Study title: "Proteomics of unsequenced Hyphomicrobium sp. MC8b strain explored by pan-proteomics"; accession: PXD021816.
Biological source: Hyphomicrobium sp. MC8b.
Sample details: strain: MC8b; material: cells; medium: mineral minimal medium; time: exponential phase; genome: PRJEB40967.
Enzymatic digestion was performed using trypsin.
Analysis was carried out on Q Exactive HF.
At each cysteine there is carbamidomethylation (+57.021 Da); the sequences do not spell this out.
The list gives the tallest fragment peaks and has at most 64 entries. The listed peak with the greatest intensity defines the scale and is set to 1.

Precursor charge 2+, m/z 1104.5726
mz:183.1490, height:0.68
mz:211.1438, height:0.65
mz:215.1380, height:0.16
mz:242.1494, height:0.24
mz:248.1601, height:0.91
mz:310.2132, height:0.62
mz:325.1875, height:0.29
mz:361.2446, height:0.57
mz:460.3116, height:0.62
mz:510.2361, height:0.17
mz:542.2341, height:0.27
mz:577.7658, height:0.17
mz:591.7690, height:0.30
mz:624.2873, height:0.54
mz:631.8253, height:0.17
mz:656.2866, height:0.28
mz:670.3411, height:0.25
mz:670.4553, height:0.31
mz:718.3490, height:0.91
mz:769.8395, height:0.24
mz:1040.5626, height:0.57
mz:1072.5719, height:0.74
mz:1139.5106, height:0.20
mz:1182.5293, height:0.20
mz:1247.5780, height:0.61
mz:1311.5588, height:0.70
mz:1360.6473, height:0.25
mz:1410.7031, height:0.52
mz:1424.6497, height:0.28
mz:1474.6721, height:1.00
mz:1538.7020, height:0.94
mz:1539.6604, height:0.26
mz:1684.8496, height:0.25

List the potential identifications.
1. AFRDLDAM[Oxidation]M[Oxidation]VEINPLVITK (prob. 0.99)

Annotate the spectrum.
mz,ion
183.1490,PL-CO internal
211.1438,PL internal
215.1380,IT internal
248.1601,y2
310.2132,PLV internal
325.1875,INP internal
361.2446,y3
460.3116,y4
542.2341,b9 2+
591.7690,b10 2+
656.2866,b11 2+
670.4553,y6
718.3490,b6
769.8395,b13 2+
1072.5719,parent-CH4SO 2+
1182.5293,b10
1247.5780,b11-CH4SO
1311.5588,b11
1360.6473,b12-CH4SO
1424.6497,b12
1538.7020,b13

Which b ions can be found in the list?
b6, b9, b10, b11, b12 and b13.

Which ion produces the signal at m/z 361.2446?
m/z 361.2446 is assigned as y3, that is, the last 3 residues (ITK), charge 1+.

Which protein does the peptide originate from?
Succinate--CoA ligase [ADP-forming] subunit beta (sucC, A0A1I7NRW1, Hyphomicrobium facile), residues 186 to 204; the same sequence is also encoded elsewhere (other genes: 1).